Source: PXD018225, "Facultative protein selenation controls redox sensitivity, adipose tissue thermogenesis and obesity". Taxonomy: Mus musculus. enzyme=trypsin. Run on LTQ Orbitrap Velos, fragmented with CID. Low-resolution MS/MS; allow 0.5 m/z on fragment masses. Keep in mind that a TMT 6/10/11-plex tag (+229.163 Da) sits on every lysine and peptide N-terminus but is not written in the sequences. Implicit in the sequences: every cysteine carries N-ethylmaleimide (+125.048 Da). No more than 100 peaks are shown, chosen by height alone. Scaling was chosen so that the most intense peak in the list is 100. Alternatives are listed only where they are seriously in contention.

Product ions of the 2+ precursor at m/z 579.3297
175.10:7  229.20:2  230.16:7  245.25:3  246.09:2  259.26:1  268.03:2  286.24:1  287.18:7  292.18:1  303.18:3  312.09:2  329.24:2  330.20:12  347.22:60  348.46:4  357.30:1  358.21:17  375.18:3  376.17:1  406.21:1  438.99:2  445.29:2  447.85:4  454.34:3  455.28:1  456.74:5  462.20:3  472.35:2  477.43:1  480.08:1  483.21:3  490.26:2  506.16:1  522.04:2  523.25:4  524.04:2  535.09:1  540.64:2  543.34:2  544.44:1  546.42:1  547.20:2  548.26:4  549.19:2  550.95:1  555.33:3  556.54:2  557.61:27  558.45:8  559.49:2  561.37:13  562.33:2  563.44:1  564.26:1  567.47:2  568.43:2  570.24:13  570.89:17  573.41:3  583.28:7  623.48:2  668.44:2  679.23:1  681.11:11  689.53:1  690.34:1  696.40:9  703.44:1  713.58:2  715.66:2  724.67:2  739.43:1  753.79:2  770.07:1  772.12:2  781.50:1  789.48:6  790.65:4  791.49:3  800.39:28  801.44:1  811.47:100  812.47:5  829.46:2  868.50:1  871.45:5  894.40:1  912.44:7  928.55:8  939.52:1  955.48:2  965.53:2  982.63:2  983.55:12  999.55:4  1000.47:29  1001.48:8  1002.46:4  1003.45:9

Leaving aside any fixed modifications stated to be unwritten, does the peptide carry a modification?
No modifications to list.

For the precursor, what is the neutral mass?
1156.645 Da. Working: subtract the proton mass 1.00728 from the m/z, then multiply by 2.

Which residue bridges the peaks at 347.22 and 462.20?
Taking the difference yields 114.98, in agreement with aspartate (D), residue mass 115.03.

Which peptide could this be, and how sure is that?
GAPQLDTAR
Estimated confidence: firm, 99%

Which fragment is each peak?
b6+ 811.47 | y3+ 347.22 | y7+ 800.39 | b2+ 358.21 | parent-H2O++ 570.24 | a2+ or y3-NH3+ 330.20 | b8+ 983.55 | b5+ 696.40 | b7+ 912.44 | y1+ 175.10 | b1+ 287.18 | b4+ 583.28 | b6+ 13C 812.47 | y8+ 871.45 | a4+ 555.33 | y4+ 462.20 | a5+ 668.44 | a8+ 955.48 | y7+ 13C 801.44

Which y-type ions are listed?
y1, y3, y4, y7 and y8.